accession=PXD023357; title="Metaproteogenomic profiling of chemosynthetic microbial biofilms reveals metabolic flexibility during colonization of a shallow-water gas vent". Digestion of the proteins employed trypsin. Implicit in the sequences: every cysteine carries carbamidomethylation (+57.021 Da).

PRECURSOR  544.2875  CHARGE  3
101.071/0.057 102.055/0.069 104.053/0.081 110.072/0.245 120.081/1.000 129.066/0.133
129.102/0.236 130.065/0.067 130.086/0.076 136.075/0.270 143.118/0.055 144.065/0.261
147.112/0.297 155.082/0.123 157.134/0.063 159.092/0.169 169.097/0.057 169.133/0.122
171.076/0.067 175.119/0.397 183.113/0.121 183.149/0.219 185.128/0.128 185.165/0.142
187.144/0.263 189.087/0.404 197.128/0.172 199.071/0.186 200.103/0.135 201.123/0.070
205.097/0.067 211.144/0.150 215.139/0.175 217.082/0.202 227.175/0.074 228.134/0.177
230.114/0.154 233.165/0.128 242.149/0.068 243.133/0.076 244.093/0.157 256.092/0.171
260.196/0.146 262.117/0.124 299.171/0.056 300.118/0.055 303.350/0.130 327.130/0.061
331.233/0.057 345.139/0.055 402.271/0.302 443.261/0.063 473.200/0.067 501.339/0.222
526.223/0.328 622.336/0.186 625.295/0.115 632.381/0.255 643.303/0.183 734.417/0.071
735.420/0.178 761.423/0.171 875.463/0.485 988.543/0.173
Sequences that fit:
1) DTGAAGAVLNEMVAAIK (very strong)
Mods: none; Elemental formula: C69H119N19O24S; Theoretical neutral mass: 1629.8396 Da; Share of listed intensity explained: 46%; Residues whose order the peaks leave open: D1-T2, G3-A4, A5-G6, A7-V8
Annotated peaks: 102.055 [immonium E] | 104.053 [immonium M] | 129.102 [y1-H2O] | 130.086 [y1-NH3] | 147.112 [y1] | 189.087 [a2] | 199.071 [b2-H2O] | 200.103 [internal GAA] | 217.082 [b2] | 228.134 [internal GAV] | 230.114 [internal TGA] | 242.149 [internal VAA] | 256.092 [b3-H2O] | 260.196 [y2] | 299.171 [internal AGAV] | 327.130 [b4-H2O] | 331.233 [y3] | 345.139 [b4] | 402.271 [y4] | 473.200 [b6] | 501.339 [y5] | 526.223 [b7-H2O] | 625.295 [b8-H2O] | 632.381 [y6] | 643.303 [b8] | 761.423 [y7] | 875.463 [y8] | 988.543 [y9]